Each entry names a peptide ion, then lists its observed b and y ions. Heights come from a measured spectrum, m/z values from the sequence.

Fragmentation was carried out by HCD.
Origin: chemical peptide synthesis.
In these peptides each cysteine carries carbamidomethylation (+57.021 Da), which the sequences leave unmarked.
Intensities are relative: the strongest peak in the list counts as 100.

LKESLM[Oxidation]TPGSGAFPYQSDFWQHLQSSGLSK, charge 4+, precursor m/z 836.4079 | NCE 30
147.113/6 y(1),234.145/13 y(2),242.186/2 b(2),347.229/2 y(3),404.250/6 y(4),478.762/5 y(9) 2+,491.282/7 y(5),559.282/4 b(11) 2+,571.345/2 b(5),578.314/15 y(6)
594.800/6 b(12) 2+,668.334/2 b(13) 2+,669.990/39 y(17) 3+,706.373/14 y(7),709.365/8 y(12) 2+,718.380/6 b(6),719.013/14 y(18) 3+,766.878/5 y(13) 2+,810.394/23 y(14) 2+,819.428/25 b(7)
819.457/25 y(8),842.058/5 b(22) 3+,842.068/5 y(23) 3+,874.424/18 y(15) 2+,955.955/23 y(16) 2+,973.502/2 b(9),1004.482/100 y(17) 2+,1078.016/8 y(18) 2+,1084.575/9 y(10),1117.556/2 b(11)
1142.045/2 y(20) 2+,1188.593/25 b(12),1270.654/7 y(11),1335.661/17 b(13),1417.722/3 y(12),1619.781/3 y(14)

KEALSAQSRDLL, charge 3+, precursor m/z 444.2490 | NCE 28
132.102/52 y(1),245.186/3 y(2),258.145/7 b(2),265.153/2 b(5) 2+,329.182/9 b(3),364.701/2 b(7) 2+,366.206/8 y(6) 2+,442.266/26 b(4),486.267/4 b(9) 2+,516.314/10 y(4)
529.298/41 b(5),537.301/1 y(10) 2+,543.781/72 b(10) 2+,600.323/92 b(11) 2+,600.335/92 b(6),603.346/100 y(5),728.394/2 b(7),731.405/43 y(6),802.442/7 y(7),889.474/1 y(8)

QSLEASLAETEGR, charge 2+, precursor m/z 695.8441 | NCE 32
175.119/11 y(1),216.098/36 b(2),232.140/32 y(2),329.182/21 b(3),361.183/9 y(3),388.201/1 y(7) 2+,431.717/1 y(8) 2+,458.225/8 b(4),462.231/33 y(4),467.235/1 y(9) 2+
529.262/2 b(5),588.299/2 y(11) 2+,591.273/35 y(5),616.294/1 b(6),662.310/90 y(6),775.394/46 y(7),862.427/100 y(8),933.464/95 y(9),1062.506/59 y(10),1175.590/38 y(11)
1262.622/12 y(12)

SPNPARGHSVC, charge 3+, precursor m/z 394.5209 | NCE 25
179.048/100 y(1),185.092/15 b(2),409.207/23 b(8) 2+,442.214/28 y(8) 2+,452.723/26 b(9) 2+,499.235/41 y(9) 2+,502.257/17 b(10) 2+,547.762/30 y(10) 2+,883.420/12 y(8)

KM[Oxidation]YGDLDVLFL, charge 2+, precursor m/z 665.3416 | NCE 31
132.102/10 y(1),279.170/68 y(2),420.184/11 b(7) 2+,469.718/8 b(8) 2+,611.249/7 b(5),724.333/11 b(6),839.360/74 b(7),938.429/100 b(8),1051.513/66 b(9),1198.581/4 b(10)

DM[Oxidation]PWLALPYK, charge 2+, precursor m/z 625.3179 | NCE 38
147.113/18 y(1),263.070/22 b(2),310.176/21 y(2),360.122/1 b(3),407.229/100 y(3),494.287/4 y(8) 2+,520.313/17 y(4),546.202/2 b(4),591.350/13 y(5),659.286/1 b(5)
704.434/16 y(6),730.323/1 b(6),843.407/1 b(7),890.513/8 y(7),987.566/9 y(8)

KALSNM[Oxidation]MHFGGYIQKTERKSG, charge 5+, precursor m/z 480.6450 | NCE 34
163.071/33 y(2),200.139/20 b(2),224.137/10 y(4) 2+,269.156/4 y(7) 3+,291.166/10 y(3),313.223/21 b(3),339.182/26 y(6) 2+,349.537/17 y(9) 3+,400.255/14 b(4),403.230/83 y(7) 2+
403.891/4 y(10) 3+,441.905/5 y(12) 3+,447.267/20 y(4),465.220/16 b(8) 2+,467.259/67 y(8) 2+,490.928/9 y(13) 3+,514.298/9 b(5),523.801/64 y(9) 2+,536.615/40 y(14) 3+,538.754/8 b(9) 2+
576.310/36 y(5),580.295/18 y(15) 3+,595.776/57 b(11) 2+,629.306/13 y(16) 3+,633.844/9 y(11) 2+,662.354/41 y(12) 2+,667.321/18 y(17) 3+,677.358/100 y(6),696.331/35 y(18) 3+,735.889/27 y(13) 2+
775.393/6 b(20) 3+,804.418/25 y(14) 2+,805.453/48 y(7),933.511/16 y(8)

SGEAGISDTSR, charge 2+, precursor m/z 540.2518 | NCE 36
145.061/40 b(2),175.119/12 y(1),262.151/4 y(2),274.103/44 b(3),339.674/1 y(6) 2+,345.140/6 b(4),363.199/43 y(3),402.162/8 b(5),478.226/13 y(4),515.246/1 b(6)
565.258/91 y(5),678.342/25 y(6),735.363/100 y(7),806.400/71 y(8),935.443/5 y(9),992.464/2 y(10)